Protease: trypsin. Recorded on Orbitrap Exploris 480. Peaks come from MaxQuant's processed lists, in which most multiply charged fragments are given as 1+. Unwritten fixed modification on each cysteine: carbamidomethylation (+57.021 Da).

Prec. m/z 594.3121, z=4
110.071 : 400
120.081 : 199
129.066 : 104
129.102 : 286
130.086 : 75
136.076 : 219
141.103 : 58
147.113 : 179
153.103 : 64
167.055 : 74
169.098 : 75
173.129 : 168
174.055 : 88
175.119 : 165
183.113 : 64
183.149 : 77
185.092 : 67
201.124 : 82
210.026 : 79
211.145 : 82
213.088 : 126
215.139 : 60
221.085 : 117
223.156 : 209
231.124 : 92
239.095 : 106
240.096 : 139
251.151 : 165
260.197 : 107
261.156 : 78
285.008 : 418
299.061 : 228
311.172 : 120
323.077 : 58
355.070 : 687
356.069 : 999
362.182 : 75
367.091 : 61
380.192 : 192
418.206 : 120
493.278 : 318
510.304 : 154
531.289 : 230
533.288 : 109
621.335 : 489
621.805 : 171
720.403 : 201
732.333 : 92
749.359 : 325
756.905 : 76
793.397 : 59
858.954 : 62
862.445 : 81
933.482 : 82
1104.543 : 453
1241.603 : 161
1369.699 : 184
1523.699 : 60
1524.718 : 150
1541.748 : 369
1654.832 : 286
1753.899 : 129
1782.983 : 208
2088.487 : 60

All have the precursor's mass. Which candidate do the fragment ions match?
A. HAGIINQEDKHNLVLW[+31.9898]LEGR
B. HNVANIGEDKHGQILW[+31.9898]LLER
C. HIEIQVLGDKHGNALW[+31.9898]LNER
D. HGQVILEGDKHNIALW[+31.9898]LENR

Chosen: C (HIEIQVLGDKHGNALW[+31.9898]LNER). In terms of matched b and y ions, the counts are 1 for A, 2 for B, 19 for C and 7 for D.

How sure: good, 90%
Fragment ions: 621.335 [b5], 1104.543 [y9], 110.071 [H immonium], 1541.748 [y13], 749.359 [y5], 493.278 [b4], 1654.832 [y14], 531.289 [y4], 223.156 [a2], 720.403 [b6], 380.192 [b3], 1369.699 [y11], 175.119 [y1], 251.151 [b2], 1241.603 [y10], 1524.718 [y13-NH3], 1753.899 [y15], 311.172 [b5²⁺], 418.206 [y3], 732.333 [y5-NH3], 933.482 [y7], 862.445 [y6], 756.905 [b14²⁺], 362.182 [b3-H2O]